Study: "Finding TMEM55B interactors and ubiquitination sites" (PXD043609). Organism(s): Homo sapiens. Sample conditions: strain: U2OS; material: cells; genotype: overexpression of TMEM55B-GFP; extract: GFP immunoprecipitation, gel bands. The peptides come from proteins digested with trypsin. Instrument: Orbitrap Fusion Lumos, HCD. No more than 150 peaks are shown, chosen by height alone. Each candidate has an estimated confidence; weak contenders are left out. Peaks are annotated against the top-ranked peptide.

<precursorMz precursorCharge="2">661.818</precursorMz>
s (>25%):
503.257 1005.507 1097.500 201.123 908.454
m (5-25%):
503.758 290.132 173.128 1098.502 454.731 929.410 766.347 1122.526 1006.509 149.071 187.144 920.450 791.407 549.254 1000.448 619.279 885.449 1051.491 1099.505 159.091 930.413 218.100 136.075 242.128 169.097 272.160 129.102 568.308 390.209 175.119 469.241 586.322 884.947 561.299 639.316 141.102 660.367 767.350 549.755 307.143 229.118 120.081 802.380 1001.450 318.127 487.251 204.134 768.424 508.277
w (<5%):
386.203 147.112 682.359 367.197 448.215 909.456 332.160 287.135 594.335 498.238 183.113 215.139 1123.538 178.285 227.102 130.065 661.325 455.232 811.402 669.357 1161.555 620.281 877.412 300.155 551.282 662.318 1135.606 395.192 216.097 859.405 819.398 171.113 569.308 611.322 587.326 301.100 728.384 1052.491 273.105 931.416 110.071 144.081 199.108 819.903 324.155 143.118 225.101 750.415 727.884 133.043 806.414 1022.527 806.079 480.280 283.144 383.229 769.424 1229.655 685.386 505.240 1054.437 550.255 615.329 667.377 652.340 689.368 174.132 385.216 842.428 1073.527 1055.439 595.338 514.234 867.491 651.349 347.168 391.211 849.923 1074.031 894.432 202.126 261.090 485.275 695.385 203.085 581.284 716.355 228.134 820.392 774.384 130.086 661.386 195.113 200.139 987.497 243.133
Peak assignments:
y1 +K: 147.11
y2 +G: 204.13
y3 +Y: 367.20
y4 +M: 498.24
y5 +I: 611.32
y6 +A: 682.36
y7 +E: 811.40
y8 +P: 908.45
y8 2+: 454.73
y9 +P: 1005.51
y9 2+: 503.26
b2 +WM: 318.13
y1-H2O: 129.10
y1-NH3: 130.09
y9-H2O: 987.50
a2: 290.13
internal PPE: 324.16
internal PPEA: 395.19
internal PPEAI: 508.28
internal PPEAIM: 639.32
Imm-Y: 136.08
Imm-W: 159.09
y8 2+ iso1: 455.23
y9 2+ iso1: 503.76
y8 iso1: 909.46
y9 iso1: 1006.51
Best candidate: WMPPEAIMYGK
Confidence in the match: firm
Backbone bonds with an ion: 9 of 10
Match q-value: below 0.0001
Protein's organism: Homo sapiens
Observed mass: 1321.621 Da
Residues whose order the peaks leave open: W1-M2